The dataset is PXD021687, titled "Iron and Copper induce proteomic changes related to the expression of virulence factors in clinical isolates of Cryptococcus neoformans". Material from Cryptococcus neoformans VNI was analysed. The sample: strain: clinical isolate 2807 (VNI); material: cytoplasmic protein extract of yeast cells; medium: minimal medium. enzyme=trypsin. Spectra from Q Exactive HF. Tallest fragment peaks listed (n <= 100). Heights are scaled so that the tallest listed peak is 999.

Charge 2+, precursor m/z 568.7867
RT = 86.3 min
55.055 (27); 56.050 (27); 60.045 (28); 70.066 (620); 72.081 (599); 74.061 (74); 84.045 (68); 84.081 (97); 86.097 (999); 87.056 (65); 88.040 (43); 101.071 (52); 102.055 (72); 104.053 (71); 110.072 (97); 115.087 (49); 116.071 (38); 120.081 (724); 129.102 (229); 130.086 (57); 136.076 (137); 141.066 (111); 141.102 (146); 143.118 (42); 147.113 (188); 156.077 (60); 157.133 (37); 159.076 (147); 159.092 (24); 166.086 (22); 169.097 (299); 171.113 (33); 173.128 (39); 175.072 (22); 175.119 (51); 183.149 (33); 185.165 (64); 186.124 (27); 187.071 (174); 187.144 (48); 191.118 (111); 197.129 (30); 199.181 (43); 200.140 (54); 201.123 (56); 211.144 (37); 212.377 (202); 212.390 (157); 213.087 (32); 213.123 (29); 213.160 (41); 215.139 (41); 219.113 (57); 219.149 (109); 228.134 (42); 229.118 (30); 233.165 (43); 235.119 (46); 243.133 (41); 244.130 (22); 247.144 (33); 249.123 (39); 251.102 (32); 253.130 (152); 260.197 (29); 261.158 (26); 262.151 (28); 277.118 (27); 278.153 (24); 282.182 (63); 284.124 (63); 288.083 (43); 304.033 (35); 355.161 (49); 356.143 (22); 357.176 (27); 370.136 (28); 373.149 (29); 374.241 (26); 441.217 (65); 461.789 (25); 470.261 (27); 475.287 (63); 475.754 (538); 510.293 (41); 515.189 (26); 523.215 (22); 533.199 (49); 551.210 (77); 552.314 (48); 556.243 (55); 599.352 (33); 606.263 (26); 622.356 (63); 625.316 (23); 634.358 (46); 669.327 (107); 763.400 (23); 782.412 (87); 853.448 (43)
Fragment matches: 86.097 is immonium L/I, 70.066 is immonium P, 475.754 is y8++, 129.102 is y1-H2O+, 147.113 is y1+, 187.071 is b2+, 159.076 is a2+, 136.076 is immonium Y, 669.327 is y5+, 84.081 is immonium K-NH3, 782.412 is y6+, 104.053 is immonium M, 441.217 is y3+, 282.182 is int(PAL), 284.124 is b3+, 130.086 is y1-NH3+, 556.243 is y4+, 355.161 is b4+, 88.040 is immonium D, 853.448 is y7+, 510.293 is int(PALLD), 278.153 is y2+
ID: ADPALLDYMK
Est. probability: 0.99
Mods: none | Monoisotopic mass: 1135.5583 Da | Error: +0.4 ppm | Bonds covered: 8 of 9 | Precursor neutral mass: 1135.559 Da | Residues whose order the peaks leave open: A1-D2